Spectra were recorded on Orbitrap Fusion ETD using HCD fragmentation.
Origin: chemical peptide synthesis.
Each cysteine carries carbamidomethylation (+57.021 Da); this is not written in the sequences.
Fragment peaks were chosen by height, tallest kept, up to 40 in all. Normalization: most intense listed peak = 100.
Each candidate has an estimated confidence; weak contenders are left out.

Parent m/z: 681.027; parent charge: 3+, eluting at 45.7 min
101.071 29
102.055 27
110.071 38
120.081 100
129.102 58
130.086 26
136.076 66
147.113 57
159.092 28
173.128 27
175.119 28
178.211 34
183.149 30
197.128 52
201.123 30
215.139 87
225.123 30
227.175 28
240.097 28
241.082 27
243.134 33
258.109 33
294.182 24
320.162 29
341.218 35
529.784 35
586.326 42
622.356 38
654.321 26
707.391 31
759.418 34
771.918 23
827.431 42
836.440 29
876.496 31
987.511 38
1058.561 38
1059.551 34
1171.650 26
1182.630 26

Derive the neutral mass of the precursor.
Taking the proton mass 1.00728 off the m/z and then multiplying by 3 gives 2040.059 Da.

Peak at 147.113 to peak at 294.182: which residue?
The gap comes to 147.069. The residue that fits is phenylalanine (F), residue mass 147.068.

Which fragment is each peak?
147.113,y1
294.182,y2
622.356,y6
759.418,y7
1058.561,y10
529.784,y10 2+
1171.650,y11
586.326,y11 2+
707.391,y13 2+
771.918,y14 2+
129.102,y1-H2O
130.086,y1-NH3
827.431,y15-NH3 2+
225.123,b2-NH3
173.128,TV-CO internal
201.123,TV internal
215.139,EL-CO internal
227.175,LL internal
240.097,QE-H2O internal
243.134,EL internal
258.109,QE internal
101.071,Imm-Q
102.055,Imm-E
110.071,Imm-H
120.081,Imm-F
1059.551,y10 isotope

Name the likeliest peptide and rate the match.
#1 LQEQEELLADLHGTVAFK (0.99)

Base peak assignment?
Ion: Imm-F. m/z: 120.081. Corresponds to the immonium ion of phenylalanine.

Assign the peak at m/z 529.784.
The m/z 529.784 peak is y10 2+, meaning the last 10 residues (ADLHGTVAFK), charge 2+.

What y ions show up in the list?
y1, y2, y6, y7, y10, y11, y13 and y14.